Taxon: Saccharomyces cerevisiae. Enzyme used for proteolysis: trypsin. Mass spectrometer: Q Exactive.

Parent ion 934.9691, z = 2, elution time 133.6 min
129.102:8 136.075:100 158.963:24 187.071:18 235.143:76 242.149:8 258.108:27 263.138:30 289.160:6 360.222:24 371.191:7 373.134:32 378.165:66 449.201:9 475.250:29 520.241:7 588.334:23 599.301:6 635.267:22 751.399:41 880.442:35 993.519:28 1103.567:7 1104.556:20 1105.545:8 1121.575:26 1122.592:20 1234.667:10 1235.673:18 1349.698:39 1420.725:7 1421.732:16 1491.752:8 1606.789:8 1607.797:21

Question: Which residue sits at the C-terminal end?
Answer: Lysine, K.

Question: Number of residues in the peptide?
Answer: Its length is 16 residues.

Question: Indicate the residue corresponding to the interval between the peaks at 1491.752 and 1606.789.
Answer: The match is aspartate (D): gap 115.037, residue mass 115.027.

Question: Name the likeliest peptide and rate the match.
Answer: YVDAADIQLEYLDNVK
Conf.: 0.99

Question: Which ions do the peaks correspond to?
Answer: 129.102 y(1)-H2O, 136.075 imm(Y), 187.071 internal-DA, 235.143 a(2), 242.149 internal-IQ, 258.108 internal-DAA, 263.138 b(2), 360.222 y(3), 371.191 internal-QLE, 373.134 internal-DAAD, 378.165 b(3), 449.201 b(4), 475.250 y(4), 520.241 b(5), 588.334 y(5), 635.267 b(6), 751.399 y(6), 880.442 y(7), 993.519 y(8), 1103.567 y(9)-H2O, 1104.556 y(9)-NH3, 1121.575 y(9), 1234.667 y(10), 1349.698 y(11), 1420.725 y(12), 1491.752 y(13), 1606.789 y(14)

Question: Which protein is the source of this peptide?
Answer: Elongator complex protein 1 (IKI3, Q06706), residues 1096 to 1111.